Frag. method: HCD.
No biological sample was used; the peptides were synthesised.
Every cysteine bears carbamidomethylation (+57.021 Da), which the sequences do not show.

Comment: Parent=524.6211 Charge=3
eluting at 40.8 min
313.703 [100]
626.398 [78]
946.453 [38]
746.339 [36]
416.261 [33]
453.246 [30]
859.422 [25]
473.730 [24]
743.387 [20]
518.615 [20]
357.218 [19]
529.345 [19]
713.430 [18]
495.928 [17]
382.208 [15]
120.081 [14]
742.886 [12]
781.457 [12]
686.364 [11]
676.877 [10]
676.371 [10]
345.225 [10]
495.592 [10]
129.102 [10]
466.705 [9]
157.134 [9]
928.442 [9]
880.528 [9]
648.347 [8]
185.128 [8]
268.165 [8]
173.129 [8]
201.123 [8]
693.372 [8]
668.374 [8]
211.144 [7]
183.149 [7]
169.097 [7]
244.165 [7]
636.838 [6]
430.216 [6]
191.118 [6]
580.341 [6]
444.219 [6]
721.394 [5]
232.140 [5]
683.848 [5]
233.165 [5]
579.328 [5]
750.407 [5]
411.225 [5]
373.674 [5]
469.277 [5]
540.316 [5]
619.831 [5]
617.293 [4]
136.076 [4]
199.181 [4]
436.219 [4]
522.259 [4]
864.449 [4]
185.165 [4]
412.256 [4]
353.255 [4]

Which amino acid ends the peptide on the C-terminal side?
The residue is arginine (R).

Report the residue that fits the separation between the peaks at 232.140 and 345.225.
The separation is 113.085, consistent with leucine or isoleucine (L/I) at residue mass 113.084.

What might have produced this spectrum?
1. KMEVEELSPLALGR 99%

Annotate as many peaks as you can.
y2 232.140
y3 345.225
y4 416.261
y5 529.345
y6 626.398
y6^2+ 313.703
y7 713.430
y7^2+ 357.218
b5 617.293
b6 746.339
b6^2+ 373.674
b7 859.422
b7^2+ 430.216
b8 946.453
b8^2+ 473.730
b9^2+ 522.259
y9-18^2+ 469.277
y12-17^2+ 648.347
b8-18 928.442
prec-18^3+ 518.615
int(LA-28) 157.134
int(LS-28) 173.129
int(PL-28) 183.149
int(LA) 185.128
int(LS) 201.123
int(PL) 211.144

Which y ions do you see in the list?
y2, y3, y4, y5, y6 and y7.

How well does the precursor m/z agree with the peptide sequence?
Calculated m/z: 524.6202; error: +1.6 ppm.

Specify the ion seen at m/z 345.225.
That peak, m/z 345.225, is y3: the last 3 residues (LGR), charge 1+.